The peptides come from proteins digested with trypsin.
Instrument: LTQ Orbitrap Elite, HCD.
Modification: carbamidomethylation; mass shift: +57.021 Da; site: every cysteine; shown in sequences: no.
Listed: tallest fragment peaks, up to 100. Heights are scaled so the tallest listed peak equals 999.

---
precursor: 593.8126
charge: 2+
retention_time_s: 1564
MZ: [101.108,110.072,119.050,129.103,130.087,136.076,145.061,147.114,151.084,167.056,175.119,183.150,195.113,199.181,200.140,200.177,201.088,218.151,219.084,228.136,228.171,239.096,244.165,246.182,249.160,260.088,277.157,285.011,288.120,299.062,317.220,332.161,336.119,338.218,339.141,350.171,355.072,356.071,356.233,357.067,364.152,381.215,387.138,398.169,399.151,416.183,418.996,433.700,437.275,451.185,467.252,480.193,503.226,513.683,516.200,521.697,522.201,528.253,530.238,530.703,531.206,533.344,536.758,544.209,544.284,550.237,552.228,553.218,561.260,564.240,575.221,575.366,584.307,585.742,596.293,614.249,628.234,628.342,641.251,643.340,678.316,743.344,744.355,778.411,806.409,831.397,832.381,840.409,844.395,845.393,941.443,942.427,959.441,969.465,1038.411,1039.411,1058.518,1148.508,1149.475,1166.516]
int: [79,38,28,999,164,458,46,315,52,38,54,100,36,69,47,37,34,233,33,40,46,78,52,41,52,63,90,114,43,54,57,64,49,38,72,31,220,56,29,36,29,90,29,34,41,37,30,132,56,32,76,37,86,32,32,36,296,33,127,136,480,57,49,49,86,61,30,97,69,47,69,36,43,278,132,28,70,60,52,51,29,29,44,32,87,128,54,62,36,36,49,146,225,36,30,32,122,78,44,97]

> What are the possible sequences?
1) KVQSAEYYAK: high

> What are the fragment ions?
mz,ion
101.108,a1
129.103,y1-H2O
130.087,y1-NH3
136.076,imm(Y)
147.114,y1
200.140,y2-H2O
200.177,a2
218.151,y2
228.171,b2
288.120,int. SAE
338.218,b3-H2O
356.233,b3
364.152,int. AEY
381.215,y3
416.183,int. QSAE
451.185,int. SAEY
544.284,y4
643.340,b6
744.355,y6
778.411,a7
806.409,b7
831.397,y7
941.443,y8-H2O
942.427,y8-NH3
959.441,y8
969.465,b8
1058.518,y9

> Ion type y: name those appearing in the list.
y1, y2, y3, y4, y6, y7, y8 and y9.

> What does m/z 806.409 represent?
m/z 806.409 corresponds to b7, i.e. the first 7 residues (KVQSAEY), charge 1+.

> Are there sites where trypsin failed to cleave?
Count: 1. Location: after K1.

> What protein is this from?
Large ribosomal subunit protein uL13 (RPL16A, Q5AB87), residues 162 to 171.